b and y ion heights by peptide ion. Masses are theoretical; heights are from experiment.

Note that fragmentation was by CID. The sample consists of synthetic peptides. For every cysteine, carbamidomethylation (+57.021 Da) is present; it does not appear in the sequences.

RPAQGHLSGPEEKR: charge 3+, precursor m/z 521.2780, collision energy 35
175.119 (160)(y1) 254.161 (40)(b2) 303.214 (533)(y2) 324.172 (907)(b6++) 325.198 (40)(b3)
329.680 (107)(y5++) 358.190 (133)(y6++) 380.714 (600)(b7++) 401.706 (160)(y7++) 424.230 (547)(b8++)
432.257 (93)(y3) 453.257 (373)(b4) 458.248 (280)(y8++) 501.267 (160)(b10++) 510.278 (213)(b5)
555.289 (13)(y10++) 561.299 (27)(y4) 565.789 (147)(b11++) 619.318 (40)(y11++) 630.310 (894)(b12++)
647.337 (760)(b6) 654.836 (27)(y12++) 658.352 (373)(y5) 694.357 (307)(b13++) 703.363 (240)(y13++)
715.373 (586)(y6) 760.421 (80)(b7) 802.405 (1000)(y7) 847.453 (53)(b8) 904.475 (67)(b9)
915.489 (200)(y8)

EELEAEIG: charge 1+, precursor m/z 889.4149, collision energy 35
372.177 (20)(b3) 501.219 (20)(b4) 572.256 (60)(b5) 631.330 (20)(y6) 701.299 (340)(b6)
814.383 (1000)(b7)

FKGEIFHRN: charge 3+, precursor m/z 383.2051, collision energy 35
213.614 (40)(y3++) 231.621 (50)(b4++) 276.171 (70)(b2) 287.148 (60)(y4++) 289.162 (50)(y2)
333.192 (20)(b3) 343.690 (110)(y5++) 361.697 (30)(b6++) 426.221 (140)(y3) 430.227 (10)(b7++)
436.722 (1000)(y7++) 462.235 (30)(b4) 500.770 (280)(y8++) 508.277 (10)(b8++) 573.289 (70)(y4)
575.319 (60)(b5) 686.373 (10)(y5) 722.387 (10)(b6)

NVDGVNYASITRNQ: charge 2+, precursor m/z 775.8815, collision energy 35
261.119 (130)(y2) 329.146 (60)(b3) 386.167 (80)(b4) 417.220 (360)(y3) 485.235 (220)(b5)
518.268 (990)(y4) 583.302 (20)(y10++) 599.278 (90)(b6) 631.352 (350)(y5) 645.826 (80)(b12++)
669.326 (230)(y12++) 702.847 (180)(b13++) 718.384 (1000)(y6) 762.342 (230)(b7) 789.421 (720)(y7)
833.379 (250)(b8) 920.411 (140)(b9) 952.485 (370)(y8) 1033.495 (250)(b10) 1066.528 (930)(y9)
1134.543 (200)(b11) 1165.596 (50)(y10) 1222.617 (220)(y11) 1290.644 (560)(b12) 1337.644 (350)(y12)
1404.687 (130)(b13)

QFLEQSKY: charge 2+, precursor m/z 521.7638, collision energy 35
182.081 (1000)(y1) 263.137 (20)(y4++) 276.134 (200)(b2) 310.176 (460)(y2) 327.658 (20)(y5++)
384.200 (300)(y6++) 389.218 (180)(b3) 397.208 (960)(y3) 431.227 (650)(b7++) 457.735 (30)(y7++)
525.267 (50)(y4) 646.320 (90)(b5) 654.309 (840)(y5) 733.352 (190)(b6) 767.393 (610)(y6)
861.446 (450)(b7) 914.462 (30)(y7)

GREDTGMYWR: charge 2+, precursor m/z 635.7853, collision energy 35
214.130 (40)(b2) 308.638 (10)(b6++) 343.172 (50)(b3) 361.198 (90)(y2) 458.199 (750)(b4)
464.703 (10)(y7++) 524.262 (110)(y3) 529.224 (70)(y8++) 548.729 (50)(b9++) 559.247 (40)(b5)
607.275 (90)(y9++) 616.269 (40)(b6) 655.302 (50)(y4) 712.324 (220)(y5) 747.309 (140)(b7)
813.371 (1000)(y6) 910.372 (360)(b8) 928.398 (180)(y7) 1057.441 (230)(y8) 1096.452 (210)(b9)